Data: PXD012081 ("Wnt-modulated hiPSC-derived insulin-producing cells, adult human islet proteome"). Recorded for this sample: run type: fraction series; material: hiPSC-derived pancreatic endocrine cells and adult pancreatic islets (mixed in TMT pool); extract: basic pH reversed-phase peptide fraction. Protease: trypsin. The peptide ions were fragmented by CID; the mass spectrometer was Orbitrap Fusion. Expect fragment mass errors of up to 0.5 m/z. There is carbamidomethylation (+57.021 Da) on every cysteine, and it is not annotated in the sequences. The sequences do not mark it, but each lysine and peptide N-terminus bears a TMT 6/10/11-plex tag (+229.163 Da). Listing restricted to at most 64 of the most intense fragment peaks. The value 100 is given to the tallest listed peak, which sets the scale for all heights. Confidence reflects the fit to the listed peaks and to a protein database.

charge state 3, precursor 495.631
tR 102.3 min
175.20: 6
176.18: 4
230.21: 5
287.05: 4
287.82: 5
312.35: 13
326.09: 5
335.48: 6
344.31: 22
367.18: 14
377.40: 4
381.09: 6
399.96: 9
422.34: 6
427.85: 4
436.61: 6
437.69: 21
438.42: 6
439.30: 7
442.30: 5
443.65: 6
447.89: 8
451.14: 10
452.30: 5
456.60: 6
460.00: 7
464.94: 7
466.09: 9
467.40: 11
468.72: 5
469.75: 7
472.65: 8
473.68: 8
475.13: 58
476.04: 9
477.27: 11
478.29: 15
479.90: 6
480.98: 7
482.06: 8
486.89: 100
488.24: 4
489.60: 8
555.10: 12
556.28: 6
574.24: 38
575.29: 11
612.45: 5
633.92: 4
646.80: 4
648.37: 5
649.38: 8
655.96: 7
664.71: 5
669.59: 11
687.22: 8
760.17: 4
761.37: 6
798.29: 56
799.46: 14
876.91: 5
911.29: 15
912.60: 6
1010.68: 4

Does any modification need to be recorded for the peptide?
No, nothing to report.

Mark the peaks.
y3+ at 475.13, y4+ at 574.24, y5+ at 687.22, y5++ at 344.31, y7++ at 437.69, y8++ at 466.09, b2+ at 442.30, b3+ at 555.10, b4+ at 612.45, b6+ at 798.29, b7+ at 911.29, b8+ at 1010.68, b10++ at 655.96, b6++ or y6-H2O++ at 399.96, precursor-H2O+++ at 489.60, y3+ isotope at 476.04, b3+ isotope at 556.28, y4+ isotope at 575.29, b6+ isotope at 799.46

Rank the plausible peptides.
1. LVLGGELVYHR	firm, 99%

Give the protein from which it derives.
Mitochondrial import receptor subunit TOM40B (TOMM40L, Q969M1), residues 176 to 186.

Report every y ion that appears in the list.
y3, y4, y5, y7 and y8.

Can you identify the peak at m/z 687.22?
At m/z 687.22 the ion is y5+, which denotes the last 5 residues (LVYHR), charge 1+.